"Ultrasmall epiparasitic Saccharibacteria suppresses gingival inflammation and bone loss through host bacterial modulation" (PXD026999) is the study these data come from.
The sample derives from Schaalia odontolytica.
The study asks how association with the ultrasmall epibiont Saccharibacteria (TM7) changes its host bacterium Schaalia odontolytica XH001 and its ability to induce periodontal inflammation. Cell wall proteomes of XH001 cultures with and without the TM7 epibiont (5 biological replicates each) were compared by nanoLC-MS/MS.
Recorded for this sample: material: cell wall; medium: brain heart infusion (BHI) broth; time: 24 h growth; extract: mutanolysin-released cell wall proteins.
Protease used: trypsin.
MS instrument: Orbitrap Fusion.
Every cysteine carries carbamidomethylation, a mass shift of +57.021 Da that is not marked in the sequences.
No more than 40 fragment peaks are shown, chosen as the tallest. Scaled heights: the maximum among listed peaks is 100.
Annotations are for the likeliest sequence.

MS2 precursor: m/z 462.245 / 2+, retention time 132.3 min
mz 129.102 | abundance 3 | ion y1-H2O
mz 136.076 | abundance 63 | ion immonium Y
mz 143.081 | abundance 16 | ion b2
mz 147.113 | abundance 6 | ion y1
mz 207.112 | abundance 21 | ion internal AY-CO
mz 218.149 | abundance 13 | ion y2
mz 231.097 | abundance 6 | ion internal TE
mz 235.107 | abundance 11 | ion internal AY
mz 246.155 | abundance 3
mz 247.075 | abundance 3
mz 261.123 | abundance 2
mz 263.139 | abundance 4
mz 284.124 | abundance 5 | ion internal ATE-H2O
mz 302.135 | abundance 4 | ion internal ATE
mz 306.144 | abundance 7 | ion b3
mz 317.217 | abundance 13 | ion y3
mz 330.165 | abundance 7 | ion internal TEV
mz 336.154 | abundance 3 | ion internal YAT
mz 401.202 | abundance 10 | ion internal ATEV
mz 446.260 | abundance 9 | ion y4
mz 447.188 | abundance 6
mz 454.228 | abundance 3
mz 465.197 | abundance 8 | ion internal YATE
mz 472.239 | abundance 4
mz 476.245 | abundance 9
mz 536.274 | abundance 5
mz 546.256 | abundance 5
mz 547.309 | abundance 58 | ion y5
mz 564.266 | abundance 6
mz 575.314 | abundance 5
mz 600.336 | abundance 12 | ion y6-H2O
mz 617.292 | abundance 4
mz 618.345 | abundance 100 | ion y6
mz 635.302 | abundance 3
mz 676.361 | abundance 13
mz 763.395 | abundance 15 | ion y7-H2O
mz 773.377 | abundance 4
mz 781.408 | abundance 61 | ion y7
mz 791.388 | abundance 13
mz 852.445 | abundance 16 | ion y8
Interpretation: AAYATEVAK (99%)
Modified residues: none; Chemical formula: C41H66N10O14; Share of listed intensity explained: 84%; Backbone bonds with an ion: 8 of 8; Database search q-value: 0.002; Order taken from the database: none